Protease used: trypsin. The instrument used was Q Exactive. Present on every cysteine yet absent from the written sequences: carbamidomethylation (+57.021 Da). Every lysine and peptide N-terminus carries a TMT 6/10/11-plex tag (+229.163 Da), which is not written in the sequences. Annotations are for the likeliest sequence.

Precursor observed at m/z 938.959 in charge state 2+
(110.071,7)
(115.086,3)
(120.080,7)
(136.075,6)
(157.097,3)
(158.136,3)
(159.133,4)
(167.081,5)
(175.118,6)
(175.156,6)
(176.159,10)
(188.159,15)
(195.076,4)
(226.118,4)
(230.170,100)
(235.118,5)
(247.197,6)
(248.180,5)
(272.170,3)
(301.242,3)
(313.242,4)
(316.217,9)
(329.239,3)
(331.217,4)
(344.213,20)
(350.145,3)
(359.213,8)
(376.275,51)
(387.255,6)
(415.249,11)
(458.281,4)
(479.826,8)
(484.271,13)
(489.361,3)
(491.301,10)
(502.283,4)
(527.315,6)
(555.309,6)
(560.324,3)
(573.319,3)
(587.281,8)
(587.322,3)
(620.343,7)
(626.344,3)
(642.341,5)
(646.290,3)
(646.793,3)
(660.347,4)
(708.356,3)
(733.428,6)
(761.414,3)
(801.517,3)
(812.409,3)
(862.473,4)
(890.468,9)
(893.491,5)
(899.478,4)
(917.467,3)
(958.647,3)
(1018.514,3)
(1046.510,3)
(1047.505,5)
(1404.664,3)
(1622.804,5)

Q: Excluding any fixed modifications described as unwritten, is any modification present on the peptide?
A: Yes. Mods: phosphorylation on S5.

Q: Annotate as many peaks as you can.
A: 376.275 = y1, 491.301 = y2, 620.343 = y3, 733.428 = y4, 862.473 = y5, 344.213 = b1, 415.249 = b2, 502.283 = b3, 573.319 = b4, 484.271 = b3-H2O, 555.309 = b4-H2O, 642.341 = b5-H3PO4, 917.467 = b7-H3PO4, 1046.510 = b8-H3PO4, 316.217 = a1, 387.255 = a2, 120.080 = imm F, 230.170 = intact tag

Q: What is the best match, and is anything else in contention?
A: NASAS(ph)FQELEDK - probable

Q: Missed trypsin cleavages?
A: None present.